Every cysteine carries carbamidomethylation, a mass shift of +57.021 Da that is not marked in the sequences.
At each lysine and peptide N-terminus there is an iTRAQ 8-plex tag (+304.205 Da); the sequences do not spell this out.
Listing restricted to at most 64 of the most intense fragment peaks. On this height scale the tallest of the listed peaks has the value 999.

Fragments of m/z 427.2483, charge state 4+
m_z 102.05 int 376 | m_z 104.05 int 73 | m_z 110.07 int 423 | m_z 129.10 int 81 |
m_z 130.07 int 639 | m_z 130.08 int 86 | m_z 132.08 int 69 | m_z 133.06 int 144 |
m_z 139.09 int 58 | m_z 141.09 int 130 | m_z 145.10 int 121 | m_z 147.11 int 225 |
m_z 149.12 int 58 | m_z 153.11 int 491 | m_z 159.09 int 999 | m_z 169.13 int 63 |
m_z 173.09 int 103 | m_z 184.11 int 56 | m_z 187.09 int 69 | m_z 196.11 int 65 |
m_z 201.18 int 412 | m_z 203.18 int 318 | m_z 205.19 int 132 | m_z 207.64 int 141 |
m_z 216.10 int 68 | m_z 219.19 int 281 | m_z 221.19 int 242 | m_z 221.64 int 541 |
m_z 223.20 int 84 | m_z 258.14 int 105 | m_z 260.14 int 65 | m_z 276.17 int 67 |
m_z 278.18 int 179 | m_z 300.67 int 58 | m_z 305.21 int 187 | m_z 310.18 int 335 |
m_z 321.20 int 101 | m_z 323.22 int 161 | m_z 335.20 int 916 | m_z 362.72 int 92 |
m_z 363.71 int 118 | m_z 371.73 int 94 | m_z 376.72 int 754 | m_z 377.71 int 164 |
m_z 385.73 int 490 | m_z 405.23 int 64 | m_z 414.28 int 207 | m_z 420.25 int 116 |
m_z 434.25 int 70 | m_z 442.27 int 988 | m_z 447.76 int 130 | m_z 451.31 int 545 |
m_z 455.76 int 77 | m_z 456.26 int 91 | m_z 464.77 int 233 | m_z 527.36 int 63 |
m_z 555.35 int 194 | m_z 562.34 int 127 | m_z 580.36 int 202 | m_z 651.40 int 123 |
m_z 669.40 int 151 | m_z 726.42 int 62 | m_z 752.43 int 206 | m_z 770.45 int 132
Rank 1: HINTWVAEK
Confidence in the match: 0.99
Next best: none
Modifications: only the fixed ones; Molecular formula: C64[13C]14H124N20[15N]2O20; Intensity explained: 55%; Backbone bonds with an ion: 7 of 8; Neutral mass: 1704.964 Da; Order not shown by the fragments: W5-V6
Assigned peaks: 159.09 [imm(W)] | 442.27 [b1+] | 335.20 [b3++] | 376.72 [b4-H2O++] | 451.31 [y1+] | 221.64 [b1++] | 385.73 [b4++] | 110.07 [imm(H)] | 102.05 [imm(E)] | 414.28 [a1+] | 752.43 [b4-H2O+] | 580.36 [y2+] | 555.35 [b2+] | 305.21 [whole tag] | 278.18 [b2++] | 669.40 [b3+] | 770.45 [b4+] | 562.34 [y2-H2O+] | 651.40 [y3+] | 216.10 [internal NT] | 527.36 [a2+]

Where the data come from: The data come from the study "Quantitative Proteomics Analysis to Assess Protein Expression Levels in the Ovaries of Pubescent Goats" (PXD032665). Organism of origin: Capra hircus. Sample conditions: strain: Anhui white goat; material: ovary; itraq mix: prepubertal and pubertal ovaries. Enzyme used for proteolysis: trypsin. Mass spectrometer: Q Exactive HF.